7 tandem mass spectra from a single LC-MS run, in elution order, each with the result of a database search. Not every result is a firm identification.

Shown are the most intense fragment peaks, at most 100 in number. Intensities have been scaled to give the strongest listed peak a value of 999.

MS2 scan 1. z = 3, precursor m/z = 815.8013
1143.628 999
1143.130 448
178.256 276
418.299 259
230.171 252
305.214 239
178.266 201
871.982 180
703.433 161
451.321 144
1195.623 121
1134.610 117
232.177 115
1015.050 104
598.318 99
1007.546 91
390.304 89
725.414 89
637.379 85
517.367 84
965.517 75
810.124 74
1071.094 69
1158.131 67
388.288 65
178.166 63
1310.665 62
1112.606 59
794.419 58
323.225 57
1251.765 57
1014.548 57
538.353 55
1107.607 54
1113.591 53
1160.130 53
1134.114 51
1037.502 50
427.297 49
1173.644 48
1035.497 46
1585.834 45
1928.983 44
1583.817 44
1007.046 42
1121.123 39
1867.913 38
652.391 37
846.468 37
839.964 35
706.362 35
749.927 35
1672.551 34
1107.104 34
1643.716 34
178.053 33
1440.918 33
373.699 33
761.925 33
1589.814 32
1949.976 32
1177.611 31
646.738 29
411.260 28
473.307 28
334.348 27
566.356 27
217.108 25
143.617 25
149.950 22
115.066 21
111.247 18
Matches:
1. [TMTpro]-IVADK[TMTpro]DYSVTANSK[TMTpro] plus a sodium ion in place of a proton (+21.982 Da), site not determined: strong
Fragment annotation: 451.321 (y(1)) | 538.353 (y(2)) | 652.391 (y(3)) | 1173.644 (y(8)) | 1310.665 (y(9)) | 871.982 (y(10)^2) | 1014.548 (y(13)^2) | 418.299 (b(1)) | 517.367 (b(2)) | 703.433 (b(4)) | 761.925 (b(8)^2) | 390.304 (a(1)) | 810.124 (precursor-17^3) | 305.214 (whole tag) | 1015.050 (y(13)^2 iso1)

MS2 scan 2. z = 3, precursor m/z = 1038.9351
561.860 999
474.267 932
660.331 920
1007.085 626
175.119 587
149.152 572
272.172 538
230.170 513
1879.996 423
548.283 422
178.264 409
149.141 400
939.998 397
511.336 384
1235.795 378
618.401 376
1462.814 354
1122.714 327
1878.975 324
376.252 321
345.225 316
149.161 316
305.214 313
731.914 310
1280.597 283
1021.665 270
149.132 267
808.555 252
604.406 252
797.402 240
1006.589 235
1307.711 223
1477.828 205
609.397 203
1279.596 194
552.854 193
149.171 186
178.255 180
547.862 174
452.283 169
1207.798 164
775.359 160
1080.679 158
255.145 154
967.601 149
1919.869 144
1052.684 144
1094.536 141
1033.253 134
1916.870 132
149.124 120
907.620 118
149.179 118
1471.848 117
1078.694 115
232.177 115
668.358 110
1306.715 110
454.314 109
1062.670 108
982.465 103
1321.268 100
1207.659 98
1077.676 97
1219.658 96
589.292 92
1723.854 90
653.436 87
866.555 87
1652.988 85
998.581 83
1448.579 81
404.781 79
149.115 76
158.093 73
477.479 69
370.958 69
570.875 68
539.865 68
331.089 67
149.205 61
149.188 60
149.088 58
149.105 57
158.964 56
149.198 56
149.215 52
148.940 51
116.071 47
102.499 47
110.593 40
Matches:
1. [TMTpro]-AK[TMTpro]VNTIPGFDGVVK[TMTpro]DADEAVR isolated at M+1: very strong
Fragment annotation: 175.119 (y(1)) | 345.225 (y(3)) | 474.267 (y(4)) | 589.292 (y(5)) | 660.331 (y(6)) | 775.359 (y(7)) | 1207.659 (y(8)) | 1462.814 (y(11)) | 731.914 (y(11)^2) | 1878.975 (y(15)) | 939.998 (y(15)^2) | 376.252 (b(1)) | 808.555 (b(2)) | 404.781 (b(2)^2) | 907.620 (b(3)) | 454.314 (b(3)^2) | 1021.665 (b(4)) | 511.336 (b(4)^2) | 1122.714 (b(5)) | 561.860 (b(5)^2) | 1235.795 (b(6)) | 618.401 (b(6)^2) | 158.093 (y(1)-17) | 552.854 (b(5)-18^2) | 609.397 (b(6)-18^2) | 1207.798 (a(6)) | 305.214 (whole tag)

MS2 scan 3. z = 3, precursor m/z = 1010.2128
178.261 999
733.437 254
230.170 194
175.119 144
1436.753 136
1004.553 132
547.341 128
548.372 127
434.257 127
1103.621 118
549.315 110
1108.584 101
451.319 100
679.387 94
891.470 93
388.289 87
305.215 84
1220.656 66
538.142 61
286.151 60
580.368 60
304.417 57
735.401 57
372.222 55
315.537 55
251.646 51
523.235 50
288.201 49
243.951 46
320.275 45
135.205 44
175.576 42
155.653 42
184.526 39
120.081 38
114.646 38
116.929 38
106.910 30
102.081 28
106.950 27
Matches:
1. [TMTpro]-ELMGPWNK[TMTpro]NEISTADAIFVQR isolated at M+1: moderate
2. [TMTpro]-ELMGPWN[Deamidated]K[TMTpro]NEISTADAIFVQR: very weak
Either deamidation, or the instrument picked a heavier isotope.
Fragment annotation, assuming the first: 175.119 (y(1)) | 549.315 (y(4)) | 733.437 (y(6)) | 1220.656 (y(11)) | 434.257 (b(1)) | 547.341 (b(2)) | 735.401 (b(4)) | 1004.553 (b(12)^2) | 286.151 (y(2)-17) | 120.081 (imm F) | 305.215 (whole tag)

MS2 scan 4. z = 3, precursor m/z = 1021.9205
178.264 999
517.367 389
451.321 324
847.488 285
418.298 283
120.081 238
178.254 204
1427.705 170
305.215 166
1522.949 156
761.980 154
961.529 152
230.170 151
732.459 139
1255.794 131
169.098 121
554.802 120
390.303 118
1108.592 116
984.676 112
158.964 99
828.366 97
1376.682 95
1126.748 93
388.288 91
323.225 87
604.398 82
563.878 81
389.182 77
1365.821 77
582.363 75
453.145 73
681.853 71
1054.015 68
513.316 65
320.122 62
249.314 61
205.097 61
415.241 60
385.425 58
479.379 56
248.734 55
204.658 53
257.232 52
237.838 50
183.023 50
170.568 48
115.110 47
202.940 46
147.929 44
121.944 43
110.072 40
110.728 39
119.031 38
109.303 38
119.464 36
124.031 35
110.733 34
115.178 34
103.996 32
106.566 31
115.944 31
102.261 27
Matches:
1. [TMTpro]-LVSQDNFGFDLPAVEAATK[TMTpro]K[TMTpro] isolated at M+1: very strong
Fragment annotation: 451.321 (y(1)) | 984.676 (y(3)) | 1126.748 (y(5)) | 563.878 (y(5)^2) | 1255.794 (y(6)) | 1522.949 (y(9)) | 761.980 (y(9)^2) | 418.298 (b(1)) | 517.367 (b(2)) | 604.398 (b(3)) | 732.459 (b(4)) | 847.488 (b(5)) | 961.529 (b(6)) | 1108.592 (b(7)) | 1427.705 (b(10)) | 390.303 (a(1)) | 169.098 (int. PA) | 205.097 (int. FG) | 320.122 (int. GFD) | 120.081 (imm F) | 305.215 (whole tag)

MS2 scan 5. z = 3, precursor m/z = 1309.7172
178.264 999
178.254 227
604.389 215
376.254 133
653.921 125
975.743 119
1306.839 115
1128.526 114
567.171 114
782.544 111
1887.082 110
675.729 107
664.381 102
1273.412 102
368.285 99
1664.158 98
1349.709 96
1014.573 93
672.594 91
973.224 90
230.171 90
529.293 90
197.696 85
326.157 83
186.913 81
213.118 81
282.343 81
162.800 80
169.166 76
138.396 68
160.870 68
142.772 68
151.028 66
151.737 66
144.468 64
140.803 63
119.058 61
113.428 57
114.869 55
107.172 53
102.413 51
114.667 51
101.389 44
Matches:
1. [TMTpro]-AALSAGK[TMTpro]VPPETIDSVIVGNVMQSSSDAAYLAR isolated at M+1: weak
Fragment annotation: 664.381 (y(6)) | 376.254 (b(1)) | 604.389 (b(7)^2) | 1306.839 (b(8)) | 653.921 (b(8)^2)

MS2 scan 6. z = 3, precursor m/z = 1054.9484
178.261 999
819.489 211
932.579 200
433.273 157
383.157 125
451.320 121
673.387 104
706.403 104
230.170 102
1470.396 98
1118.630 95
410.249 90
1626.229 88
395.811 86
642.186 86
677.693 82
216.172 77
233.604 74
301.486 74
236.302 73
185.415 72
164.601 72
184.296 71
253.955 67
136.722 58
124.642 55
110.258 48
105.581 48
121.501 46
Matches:
1. [TMTpro]-QATTIIADNIIFLSDQTK[TMTpro]EK[TMTpro] isolated at M+1: strong
Fragment annotation: 451.320 (y(1)) | 433.273 (b(1)) | 706.403 (b(4)) | 819.489 (b(5)) | 932.579 (b(6)) | 1118.630 (b(8))

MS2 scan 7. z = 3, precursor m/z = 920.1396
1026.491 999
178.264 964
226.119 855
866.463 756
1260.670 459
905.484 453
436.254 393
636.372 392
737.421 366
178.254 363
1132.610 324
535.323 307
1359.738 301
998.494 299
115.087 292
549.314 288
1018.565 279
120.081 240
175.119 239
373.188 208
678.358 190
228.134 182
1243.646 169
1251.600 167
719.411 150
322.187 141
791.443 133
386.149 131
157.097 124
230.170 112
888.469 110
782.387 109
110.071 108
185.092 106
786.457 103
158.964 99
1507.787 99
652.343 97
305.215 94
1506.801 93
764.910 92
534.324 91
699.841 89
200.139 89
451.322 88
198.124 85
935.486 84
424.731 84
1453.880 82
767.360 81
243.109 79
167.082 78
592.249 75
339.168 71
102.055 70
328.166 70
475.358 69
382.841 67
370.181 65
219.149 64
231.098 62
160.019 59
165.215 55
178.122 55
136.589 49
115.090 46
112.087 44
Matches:
1. [TMTpro]-MVTTEC[Carbamidomethyl]PQFVQNINIENLFR isolated at M+1: very strong
Fragment annotation: 175.119 (y(1)) | 322.187 (y(2)) | 549.314 (y(4)) | 678.358 (y(5)) | 791.443 (y(6)) | 905.484 (y(7)) | 1018.565 (y(8)) | 1132.610 (y(9)) | 1260.670 (y(10)) | 1359.738 (y(11)) | 1506.801 (y(12)) | 436.254 (b(1)) | 535.323 (b(2)) | 636.372 (b(3)) | 737.421 (b(4)) | 866.463 (b(5)) | 1026.491 (b(6)) | 1251.600 (b(8)) | 1243.646 (y(10)-17) | 719.411 (b(4)-18) | 998.494 (a(6)) | 198.124 (int. PQ-28) | 200.139 (int. VQ-28) | 226.119 (int. PQ) | 228.134 (int. VQ) | 231.098 (int. TE) | 243.109 (int. QN) | 373.188 (int. PQF) | 386.149 (int. C[Carbamidomethyl]PQ) | 102.055 (imm E) | 112.087 (imm R-17) | 120.081 (imm F) | 305.215 (whole tag)

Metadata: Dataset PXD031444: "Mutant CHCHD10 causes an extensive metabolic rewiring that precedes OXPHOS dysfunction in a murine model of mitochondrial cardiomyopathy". Sample source (organism): Mus musculus. The sample: material: heart. Protein cleavage by trypsin. Spectra from Orbitrap Fusion Lumos, fragmentation method HCD.